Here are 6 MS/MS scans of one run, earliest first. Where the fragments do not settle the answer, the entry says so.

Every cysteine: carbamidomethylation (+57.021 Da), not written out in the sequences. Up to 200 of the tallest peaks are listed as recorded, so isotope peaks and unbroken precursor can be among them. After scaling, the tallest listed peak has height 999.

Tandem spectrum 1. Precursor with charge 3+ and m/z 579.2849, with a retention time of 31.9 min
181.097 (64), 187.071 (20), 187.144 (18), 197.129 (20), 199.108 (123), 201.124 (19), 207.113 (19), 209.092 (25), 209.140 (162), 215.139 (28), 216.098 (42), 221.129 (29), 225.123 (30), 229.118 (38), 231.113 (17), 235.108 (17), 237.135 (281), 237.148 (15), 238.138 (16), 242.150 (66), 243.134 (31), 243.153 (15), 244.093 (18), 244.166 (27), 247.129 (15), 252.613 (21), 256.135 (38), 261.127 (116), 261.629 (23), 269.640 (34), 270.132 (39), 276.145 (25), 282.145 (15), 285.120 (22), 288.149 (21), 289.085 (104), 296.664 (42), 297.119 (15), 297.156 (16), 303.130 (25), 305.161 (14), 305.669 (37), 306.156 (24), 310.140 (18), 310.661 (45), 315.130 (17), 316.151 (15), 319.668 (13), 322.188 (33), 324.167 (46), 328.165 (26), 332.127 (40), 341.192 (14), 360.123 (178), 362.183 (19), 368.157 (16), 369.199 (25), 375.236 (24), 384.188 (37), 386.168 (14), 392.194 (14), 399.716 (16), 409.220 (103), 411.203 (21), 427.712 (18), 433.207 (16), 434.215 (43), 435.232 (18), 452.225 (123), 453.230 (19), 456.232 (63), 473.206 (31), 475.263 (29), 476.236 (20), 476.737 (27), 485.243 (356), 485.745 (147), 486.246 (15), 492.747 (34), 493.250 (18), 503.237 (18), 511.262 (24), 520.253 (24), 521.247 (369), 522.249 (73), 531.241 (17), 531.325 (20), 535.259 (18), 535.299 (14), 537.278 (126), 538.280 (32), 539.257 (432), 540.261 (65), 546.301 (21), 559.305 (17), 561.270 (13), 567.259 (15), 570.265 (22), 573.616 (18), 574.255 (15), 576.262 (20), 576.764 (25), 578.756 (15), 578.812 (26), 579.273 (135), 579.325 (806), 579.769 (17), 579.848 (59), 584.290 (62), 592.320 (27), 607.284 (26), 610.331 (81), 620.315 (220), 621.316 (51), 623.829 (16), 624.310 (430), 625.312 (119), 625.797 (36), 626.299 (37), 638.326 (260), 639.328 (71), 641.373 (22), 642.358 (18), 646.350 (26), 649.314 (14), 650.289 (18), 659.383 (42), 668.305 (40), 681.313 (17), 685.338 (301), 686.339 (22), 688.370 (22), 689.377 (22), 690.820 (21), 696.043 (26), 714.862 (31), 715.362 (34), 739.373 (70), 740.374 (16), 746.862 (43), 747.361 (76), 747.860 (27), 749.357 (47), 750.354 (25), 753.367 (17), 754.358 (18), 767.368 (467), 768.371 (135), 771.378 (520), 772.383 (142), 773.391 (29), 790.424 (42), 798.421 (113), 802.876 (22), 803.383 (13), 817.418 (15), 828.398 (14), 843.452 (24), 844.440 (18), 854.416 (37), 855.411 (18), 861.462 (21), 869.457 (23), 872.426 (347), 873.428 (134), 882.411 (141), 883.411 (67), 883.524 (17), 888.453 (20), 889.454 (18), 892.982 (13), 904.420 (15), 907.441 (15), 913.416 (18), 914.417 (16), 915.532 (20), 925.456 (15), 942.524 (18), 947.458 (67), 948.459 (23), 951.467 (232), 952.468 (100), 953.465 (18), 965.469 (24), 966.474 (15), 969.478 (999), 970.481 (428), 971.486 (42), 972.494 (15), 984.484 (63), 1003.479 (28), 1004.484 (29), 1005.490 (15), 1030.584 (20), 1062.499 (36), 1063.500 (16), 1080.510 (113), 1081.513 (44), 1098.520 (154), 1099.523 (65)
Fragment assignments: 181.097 -> internal-PT-H2O; 199.108 -> internal-PT; 201.124 -> internal-VE-CO; 207.113 -> internal-FS-CO; 209.140 -> a2; 216.098 -> internal-SQ; 229.118 -> internal-VE; 235.108 -> internal-FS; 237.135 -> b2; 238.138 -> b2 M+1; 261.127 -> b5-H2O^2+; 261.629 -> b5-H2O^2+ M+1; 270.132 -> b5^2+; 285.120 -> internal-SQS-H2O; 303.130 -> internal-SQS; 305.161 -> y2-NH3; 306.156 -> b3-H2O; 310.661 -> b6-H2O^2+; 316.151 -> internal-SVE; 319.668 -> b6^2+; 322.188 -> y2; 324.167 -> b3; 384.188 -> b7^2+; 392.194 -> y3-NH3; 409.220 -> y3; 427.712 -> y7-H2O^2+; 433.207 -> internal-PTFS; 434.215 -> b4-H2O; 452.225 -> b4; 453.230 -> b4 M+1; 476.236 -> y8-H2O^2+; 485.243 -> y8^2+; 485.745 -> y8^2+ M+1; 486.246 -> y8^2+ M+2; 511.262 -> a5; 520.253 -> y4-NH3; 521.247 -> b5-H2O; 522.249 -> b5-H2O M+1; 537.278 -> y4; 538.280 -> y4 M+1; 539.257 -> b5; 540.261 -> b5 M+1; 561.270 -> internal-PTFSQ; 607.284 -> y5-NH3; 610.331 -> a6; 620.315 -> b6-H2O; 621.316 -> b6-H2O M+1; 624.310 -> y5; 625.312 -> y5 M+1; 638.326 -> b6; 639.328 -> b6 M+1; 739.373 -> a7; 740.374 -> a7 M+1; 749.357 -> b7-H2O; 750.354 -> b7-H2O M+1; 753.367 -> y6-H2O; 754.358 -> y6-NH3; 767.368 -> b7; 768.371 -> b7 M+1; 771.378 -> y6; 772.383 -> y6 M+1; 773.391 -> y6 M+2; 854.416 -> y7-H2O; 855.411 -> y7-H2O M+1; 872.426 -> y7; 873.428 -> y7 M+1; 947.458 -> b9-H2O; 948.459 -> b9-H2O M+1; 951.467 -> y8-H2O; 952.468 -> y8-H2O M+1; 953.465 -> y8-H2O M+2; 965.469 -> b9; 966.474 -> b9 M+1; 969.478 -> y8; 970.481 -> y8 M+1; 971.486 -> y8 M+2; 972.494 -> y8 M+3; 1080.510 -> y9-H2O; 1081.513 -> y9-H2O M+1; 1098.520 -> y9; 1099.523 -> y9 M+1
What it could be:
- HVSQSVEPTFSQSFR (prob. 99%)
Theoretical neutral mass: 1734.8325 Da
Source protein: dynamin GTPase (CTHT_0059440, G0SER5)
Probably co-isolated: IQLEVM(+15.99)DAENVGKDR/3 at m/z 578.29, with 242.150 -> b2; 475.263 -> y4; 688.370 -> y6; 817.418 -> y7; 888.453 -> y8; 1003.479 -> y9

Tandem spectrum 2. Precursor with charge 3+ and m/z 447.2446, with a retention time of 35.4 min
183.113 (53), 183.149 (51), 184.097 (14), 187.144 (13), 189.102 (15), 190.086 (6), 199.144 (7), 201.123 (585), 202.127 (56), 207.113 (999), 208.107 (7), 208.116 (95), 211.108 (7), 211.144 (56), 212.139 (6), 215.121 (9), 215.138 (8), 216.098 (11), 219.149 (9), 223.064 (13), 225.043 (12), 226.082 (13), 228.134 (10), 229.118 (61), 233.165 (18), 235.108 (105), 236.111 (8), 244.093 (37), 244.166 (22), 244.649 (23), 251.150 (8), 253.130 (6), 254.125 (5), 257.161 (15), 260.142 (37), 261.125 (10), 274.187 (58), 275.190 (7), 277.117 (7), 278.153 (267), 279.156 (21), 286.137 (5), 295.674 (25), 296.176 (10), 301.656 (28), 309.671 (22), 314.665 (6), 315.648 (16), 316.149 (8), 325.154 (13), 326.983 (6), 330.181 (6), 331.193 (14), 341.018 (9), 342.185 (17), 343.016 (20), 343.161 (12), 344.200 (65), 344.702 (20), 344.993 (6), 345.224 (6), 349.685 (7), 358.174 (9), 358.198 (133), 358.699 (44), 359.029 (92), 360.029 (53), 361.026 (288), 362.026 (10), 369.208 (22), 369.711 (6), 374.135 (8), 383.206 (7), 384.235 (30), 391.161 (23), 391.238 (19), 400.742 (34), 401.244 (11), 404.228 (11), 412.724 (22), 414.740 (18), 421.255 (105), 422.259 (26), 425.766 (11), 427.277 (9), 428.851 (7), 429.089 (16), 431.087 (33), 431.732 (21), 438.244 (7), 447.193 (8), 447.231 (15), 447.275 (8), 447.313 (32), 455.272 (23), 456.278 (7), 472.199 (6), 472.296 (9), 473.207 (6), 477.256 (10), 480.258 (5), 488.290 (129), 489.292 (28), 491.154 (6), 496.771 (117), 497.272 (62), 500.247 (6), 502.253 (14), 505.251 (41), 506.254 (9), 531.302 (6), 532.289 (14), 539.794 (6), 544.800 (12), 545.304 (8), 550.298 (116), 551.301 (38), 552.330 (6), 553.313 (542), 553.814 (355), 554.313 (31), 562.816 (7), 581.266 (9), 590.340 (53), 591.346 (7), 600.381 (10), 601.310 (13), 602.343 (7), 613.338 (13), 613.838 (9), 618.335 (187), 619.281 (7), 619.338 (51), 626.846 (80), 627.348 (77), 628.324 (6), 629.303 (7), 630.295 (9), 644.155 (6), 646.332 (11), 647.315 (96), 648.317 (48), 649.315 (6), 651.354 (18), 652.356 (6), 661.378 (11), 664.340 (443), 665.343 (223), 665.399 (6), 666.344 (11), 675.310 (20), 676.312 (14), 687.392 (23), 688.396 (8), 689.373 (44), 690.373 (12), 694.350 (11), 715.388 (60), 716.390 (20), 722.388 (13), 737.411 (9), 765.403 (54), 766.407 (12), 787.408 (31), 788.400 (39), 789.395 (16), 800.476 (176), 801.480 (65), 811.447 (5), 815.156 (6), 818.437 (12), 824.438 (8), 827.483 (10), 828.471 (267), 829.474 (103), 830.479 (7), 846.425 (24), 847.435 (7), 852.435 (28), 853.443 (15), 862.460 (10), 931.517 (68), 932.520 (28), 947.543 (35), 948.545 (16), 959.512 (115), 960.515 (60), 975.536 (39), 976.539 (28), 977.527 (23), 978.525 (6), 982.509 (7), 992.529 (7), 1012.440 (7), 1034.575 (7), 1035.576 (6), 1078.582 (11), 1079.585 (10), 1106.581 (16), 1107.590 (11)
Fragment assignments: 207.113 -> a2; 208.116 -> a2 M+1; 235.108 -> b2; 236.111 -> b2 M+1; 244.649 -> y4^2+; 260.142 -> y2-H2O; 261.125 -> y2-NH3; 278.153 -> y2; 279.156 -> y2 M+1; 309.671 -> b5^2+; 330.181 -> b3-H2O; 342.185 -> internal-PIM; 369.208 -> y9^3+; 384.235 -> internal-LNR; 391.238 -> y3; 455.272 -> internal-LNRA; 456.278 -> internal-LNRA M+1; 488.290 -> y4; 489.292 -> y4 M+1; 496.771 -> y8^2+; 497.272 -> y8^2+ M+1; 505.251 -> internal-NRAY; 506.254 -> internal-NRAY M+1; 531.302 -> internal-FLNR; 544.800 -> y9-NH3^2+; 545.304 -> y9-NH3^2+ M+1; 553.313 -> y9^2+; 553.814 -> y9^2+ M+1; 554.313 -> y9^2+ M+2; 590.340 -> a5; 591.346 -> a5 M+1; 601.310 -> b5-NH3; 618.335 -> b5; 619.338 -> b5 M+1; 626.846 -> y10^2+; 627.348 -> y10^2+ M+1; 651.354 -> y5; 652.356 -> y5 M+1; 661.378 -> a6; 689.373 -> b6; 690.373 -> b6 M+1; 722.388 -> y6; 824.438 -> a7; 852.435 -> b7; 853.443 -> b7 M+1; 992.529 -> y8
What it could be:
- SFLNRAYPIMK (prob. 99%)
Theoretical neutral mass: 1338.7118 Da
Source protein: NADH dehydrogenase-like protein (CTHT_0014320, G0S1P3)

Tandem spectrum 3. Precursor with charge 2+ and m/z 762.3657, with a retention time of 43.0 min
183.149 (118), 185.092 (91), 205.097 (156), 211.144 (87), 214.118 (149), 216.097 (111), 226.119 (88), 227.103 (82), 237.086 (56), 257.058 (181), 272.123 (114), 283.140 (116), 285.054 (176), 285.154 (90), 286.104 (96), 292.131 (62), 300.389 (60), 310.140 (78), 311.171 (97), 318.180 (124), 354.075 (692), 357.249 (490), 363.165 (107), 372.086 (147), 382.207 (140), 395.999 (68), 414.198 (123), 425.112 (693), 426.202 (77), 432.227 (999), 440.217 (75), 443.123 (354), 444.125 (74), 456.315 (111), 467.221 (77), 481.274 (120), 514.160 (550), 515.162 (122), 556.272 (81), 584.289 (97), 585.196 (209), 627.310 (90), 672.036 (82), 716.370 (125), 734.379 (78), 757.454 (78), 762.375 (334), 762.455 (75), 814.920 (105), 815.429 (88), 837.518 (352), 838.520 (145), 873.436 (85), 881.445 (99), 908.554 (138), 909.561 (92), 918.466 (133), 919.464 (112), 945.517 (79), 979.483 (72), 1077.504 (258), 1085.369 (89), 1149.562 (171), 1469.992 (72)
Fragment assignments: 205.097 -> b2; 318.180 -> b3; 432.227 -> y4; 1077.504 -> y10
What it could be:
- FGLEGCESLVPGMK (prob. 90%)
Theoretical neutral mass: 1522.7160 Da
Source protein: 2-oxoglutarate dehydrogenase, mitochondrial (CTHT_0001270, G0RZ09)

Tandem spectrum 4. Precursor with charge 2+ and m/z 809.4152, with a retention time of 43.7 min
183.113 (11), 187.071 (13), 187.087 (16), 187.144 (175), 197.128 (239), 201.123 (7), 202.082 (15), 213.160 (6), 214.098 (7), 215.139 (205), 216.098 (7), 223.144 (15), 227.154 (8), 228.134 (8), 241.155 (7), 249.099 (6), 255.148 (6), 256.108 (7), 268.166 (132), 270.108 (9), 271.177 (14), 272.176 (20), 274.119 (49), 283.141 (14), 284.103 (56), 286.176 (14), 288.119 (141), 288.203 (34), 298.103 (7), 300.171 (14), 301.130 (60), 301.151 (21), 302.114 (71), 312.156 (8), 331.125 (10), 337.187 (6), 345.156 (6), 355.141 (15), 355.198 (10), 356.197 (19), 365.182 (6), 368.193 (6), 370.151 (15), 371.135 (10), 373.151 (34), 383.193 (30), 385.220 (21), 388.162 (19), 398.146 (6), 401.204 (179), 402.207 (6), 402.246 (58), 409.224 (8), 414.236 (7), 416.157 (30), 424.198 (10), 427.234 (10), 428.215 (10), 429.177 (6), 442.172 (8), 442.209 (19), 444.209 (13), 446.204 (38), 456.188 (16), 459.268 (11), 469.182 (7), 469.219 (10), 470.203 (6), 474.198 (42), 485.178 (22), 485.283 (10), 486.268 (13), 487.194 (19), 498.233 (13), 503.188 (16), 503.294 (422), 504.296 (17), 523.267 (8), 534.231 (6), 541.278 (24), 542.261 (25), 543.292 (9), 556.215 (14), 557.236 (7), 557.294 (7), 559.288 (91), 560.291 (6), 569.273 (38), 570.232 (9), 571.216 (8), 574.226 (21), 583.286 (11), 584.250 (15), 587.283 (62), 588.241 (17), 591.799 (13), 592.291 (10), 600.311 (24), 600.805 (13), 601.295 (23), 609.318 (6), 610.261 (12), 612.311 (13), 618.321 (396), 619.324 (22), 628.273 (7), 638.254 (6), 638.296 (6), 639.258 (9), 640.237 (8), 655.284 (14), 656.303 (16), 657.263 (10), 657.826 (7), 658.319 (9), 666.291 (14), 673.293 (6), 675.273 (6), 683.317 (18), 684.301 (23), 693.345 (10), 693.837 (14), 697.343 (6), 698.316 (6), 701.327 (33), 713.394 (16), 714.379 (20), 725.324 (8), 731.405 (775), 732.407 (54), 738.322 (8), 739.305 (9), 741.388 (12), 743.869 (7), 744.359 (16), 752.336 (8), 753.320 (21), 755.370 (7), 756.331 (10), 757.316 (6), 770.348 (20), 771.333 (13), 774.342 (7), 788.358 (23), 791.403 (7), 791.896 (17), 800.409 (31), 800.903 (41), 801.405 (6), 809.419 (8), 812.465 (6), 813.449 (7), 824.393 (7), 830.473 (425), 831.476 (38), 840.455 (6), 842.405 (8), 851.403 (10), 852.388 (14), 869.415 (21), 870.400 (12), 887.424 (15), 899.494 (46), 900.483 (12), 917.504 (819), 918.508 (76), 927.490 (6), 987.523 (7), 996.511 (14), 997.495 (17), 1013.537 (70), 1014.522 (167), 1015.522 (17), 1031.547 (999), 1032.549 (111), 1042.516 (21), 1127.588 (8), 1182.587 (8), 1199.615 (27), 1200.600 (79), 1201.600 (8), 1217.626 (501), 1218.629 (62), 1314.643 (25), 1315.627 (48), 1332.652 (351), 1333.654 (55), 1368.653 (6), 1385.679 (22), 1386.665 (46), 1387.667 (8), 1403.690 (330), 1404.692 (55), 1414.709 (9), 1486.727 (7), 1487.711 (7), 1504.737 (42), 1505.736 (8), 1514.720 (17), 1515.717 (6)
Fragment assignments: 187.071 -> internal-AD; 187.144 -> a2; 197.128 -> b2-H2O; 202.082 -> internal-NS; 213.160 -> internal-VI; 215.139 -> b2; 216.098 -> internal-TN; 228.134 -> internal-NL; 268.166 -> b3-H2O; 270.108 -> internal-TAD-H2O; 271.177 -> y2-NH3; 274.119 -> internal-DW-CO; 283.141 -> internal-NSV-H2O; 286.176 -> b3; 288.119 -> internal-TAD; 288.203 -> y2; 301.130 -> internal-WN; 301.151 -> internal-NSV; 302.114 -> internal-DW; 331.125 -> internal-DTN; 370.151 -> internal-WNS-H2O; 373.151 -> internal-ADW; 383.193 -> b4-H2O; 385.220 -> y3-NH3; 388.162 -> internal-WNS; 401.204 -> b4; 402.207 -> b4 M+1; 402.246 -> y3; 414.236 -> internal-NSVI; 416.157 -> internal-DWN; 444.209 -> internal-IDTN; 474.198 -> internal-TADW; 485.283 -> y4-H2O; 486.268 -> y4-NH3; 487.194 -> internal-ADWN; 503.188 -> internal-DWNS; 503.294 -> y4; 504.296 -> y4 M+1; 559.288 -> a5; 560.291 -> a5 M+1; 569.273 -> b5-H2O; 587.283 -> b5; 600.311 -> y5-H2O; 600.805 -> y10-NH3^2+; 601.295 -> y5-NH3; 609.318 -> y10^2+; 618.321 -> y5; 619.324 -> y5 M+1; 657.826 -> y11-H2O^2+; 658.319 -> y11-NH3^2+; 683.317 -> b6-H2O; 684.301 -> b6-NH3; 693.345 -> y12-H2O^2+; 693.837 -> y12-NH3^2+; 701.327 -> b6; 713.394 -> y6-H2O; 714.379 -> y6-NH3; 731.405 -> y6; 732.407 -> y6 M+1; 743.869 -> y13-H2O^2+; 744.359 -> y13-NH3^2+; 770.348 -> b7-H2O; 771.333 -> b7-NH3; 788.358 -> b7; 800.409 -> precursor-H2O^2+; 800.903 -> precursor-NH3^2+; 801.405 -> precursor-NH3^2+ M+1; 809.419 -> precursor^2+; 812.465 -> y7-H2O; 813.449 -> y7-NH3; 830.473 -> y7; 831.476 -> y7 M+1; 869.415 -> b8-H2O; 870.400 -> b8-NH3; 887.424 -> b8; 899.494 -> y8-H2O; 900.483 -> y8-NH3; 917.504 -> y8; 918.508 -> y8 M+1; 1013.537 -> y9-H2O; 1014.522 -> y9-NH3; 1015.522 -> y9-NH3 M+1; 1031.547 -> y9; 1032.549 -> y9 M+1; 1199.615 -> y10-H2O; 1200.600 -> y10-NH3; 1201.600 -> y10-NH3 M+1; 1217.626 -> y10; 1218.629 -> y10 M+1; 1314.643 -> y11-H2O; 1315.627 -> y11-NH3; 1332.652 -> y11; 1333.654 -> y11 M+1; 1385.679 -> y12-H2O; 1386.665 -> y12-NH3; 1387.667 -> y12-NH3 M+1; 1403.690 -> y12; 1404.692 -> y12 M+1; 1486.727 -> y13-H2O; 1487.711 -> y13-NH3; 1504.737 -> y13; 1505.736 -> y13 M+1
What it could be:
- LTADWNSVIDTNLR (prob. 99%)
Theoretical neutral mass: 1616.8158 Da
Source protein: MICOS complex subunit MIC60 (CTHT_0073820, G0SHY5)

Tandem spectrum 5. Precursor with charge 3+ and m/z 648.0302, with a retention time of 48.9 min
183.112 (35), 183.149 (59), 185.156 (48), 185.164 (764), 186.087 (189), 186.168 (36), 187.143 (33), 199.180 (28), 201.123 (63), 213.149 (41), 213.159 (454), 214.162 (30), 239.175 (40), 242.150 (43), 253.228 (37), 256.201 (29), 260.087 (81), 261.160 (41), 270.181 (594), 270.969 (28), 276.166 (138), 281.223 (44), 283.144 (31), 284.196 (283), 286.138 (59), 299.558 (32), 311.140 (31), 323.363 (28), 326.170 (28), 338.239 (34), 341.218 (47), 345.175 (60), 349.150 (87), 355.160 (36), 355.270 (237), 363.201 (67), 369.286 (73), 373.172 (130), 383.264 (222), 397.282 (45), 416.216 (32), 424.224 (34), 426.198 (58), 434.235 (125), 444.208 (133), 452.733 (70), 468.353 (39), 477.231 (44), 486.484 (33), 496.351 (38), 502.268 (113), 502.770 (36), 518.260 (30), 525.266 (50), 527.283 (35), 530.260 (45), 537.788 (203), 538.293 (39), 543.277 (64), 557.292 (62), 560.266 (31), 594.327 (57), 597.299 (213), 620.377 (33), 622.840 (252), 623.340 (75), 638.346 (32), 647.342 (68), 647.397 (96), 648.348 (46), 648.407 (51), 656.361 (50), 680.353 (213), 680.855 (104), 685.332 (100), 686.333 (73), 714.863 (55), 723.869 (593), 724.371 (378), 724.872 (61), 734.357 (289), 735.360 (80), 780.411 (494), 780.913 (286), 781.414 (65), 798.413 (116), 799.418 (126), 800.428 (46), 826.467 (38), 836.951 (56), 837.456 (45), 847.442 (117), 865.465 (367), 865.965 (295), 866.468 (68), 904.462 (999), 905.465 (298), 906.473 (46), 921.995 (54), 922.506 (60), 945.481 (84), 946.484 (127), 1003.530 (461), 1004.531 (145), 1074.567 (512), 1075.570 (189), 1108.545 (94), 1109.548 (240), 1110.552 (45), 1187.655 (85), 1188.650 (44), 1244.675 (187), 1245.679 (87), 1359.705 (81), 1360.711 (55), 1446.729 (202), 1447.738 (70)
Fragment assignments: 183.112 -> internal-IS-H2O; 185.164 -> a2; 186.168 -> a2 M+1; 201.123 -> internal-IS; 213.159 -> b2; 214.162 -> b2 M+1; 242.150 -> internal-GLA; 260.087 -> internal-SDG; 270.181 -> b3; 284.196 -> internal-LGL; 286.138 -> internal-DGL; 341.218 -> internal-GLAV; 355.270 -> a4; 363.201 -> y3; 373.172 -> internal-ISDG; 383.264 -> b4; 397.282 -> internal-LGLI; 424.224 -> y7^2+; 434.235 -> y4; 452.733 -> y8^2+; 468.353 -> a5; 496.351 -> b5; 502.268 -> y9^2+; 502.770 -> y9^2+ M+1; 537.788 -> y10^2+; 538.293 -> y10^2+ M+1; 594.327 -> y11^2+; 597.299 -> y5; 622.840 -> y12^2+; 623.340 -> y12^2+ M+1; 680.353 -> y13^2+; 680.855 -> y13^2+ M+1; 714.863 -> y14-H2O^2+; 723.869 -> y14^2+; 724.371 -> y14^2+ M+1; 724.872 -> y14^2+ M+2; 734.357 -> y6; 735.360 -> y6 M+1; 780.411 -> y15^2+; 780.913 -> y15^2+ M+1; 781.414 -> y15^2+ M+2; 836.951 -> y16^2+; 837.456 -> y16^2+ M+1; 847.442 -> y7; 865.465 -> y17^2+; 865.965 -> y17^2+ M+1; 866.468 -> y17^2+ M+2; 904.462 -> y8; 905.465 -> y8 M+1; 906.473 -> y8 M+2; 1003.530 -> y9; 1004.531 -> y9 M+1; 1074.567 -> y10; 1075.570 -> y10 M+1; 1187.655 -> y11; 1188.650 -> y11 M+1; 1244.675 -> y12; 1245.679 -> y12 M+1; 1359.705 -> y13; 1360.711 -> y13 M+1; 1446.729 -> y14; 1447.738 -> y14 M+1
What it could be:
- VLGLISDGLAVGLHYATSR (prob. 99%)
Theoretical neutral mass: 1941.0684 Da
Source protein: Heat shock protein 70-like protein (CTHT_0015230, G0S1X9)

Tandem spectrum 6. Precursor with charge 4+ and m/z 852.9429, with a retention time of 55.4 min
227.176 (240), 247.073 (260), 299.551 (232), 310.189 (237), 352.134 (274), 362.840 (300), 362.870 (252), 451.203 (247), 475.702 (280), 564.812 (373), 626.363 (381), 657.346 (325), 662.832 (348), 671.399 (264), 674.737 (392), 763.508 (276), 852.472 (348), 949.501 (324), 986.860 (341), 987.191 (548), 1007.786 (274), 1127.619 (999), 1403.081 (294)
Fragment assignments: 352.134 -> b3; 451.203 -> b4; 626.363 -> y6; 986.860 -> y24^3+; 987.191 -> y24^3+ M+1; 1127.619 -> y10
What it could be:
- GMYVLLEQFFRPPYTIYYPFEKGPISPR (prob. 60%)

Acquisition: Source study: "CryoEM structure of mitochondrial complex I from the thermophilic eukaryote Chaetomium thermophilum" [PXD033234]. Organism: Thermochaetoides thermophila. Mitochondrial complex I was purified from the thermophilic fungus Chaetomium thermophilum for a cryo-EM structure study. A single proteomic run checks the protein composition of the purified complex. Purified complex I reduced with TCEP, alkylated with IAA, digested on S-Trap, C18 desalted; nanoLC on 50 cm C18 column, 45 min gradient, Orbitrap Fusion Lumos data-dependent HCD. The sample: material: purified mitochondrial complex I. Enzyme used for proteolysis: trypsin. Fragmentation: HCD; instrument: Orbitrap Fusion Lumos.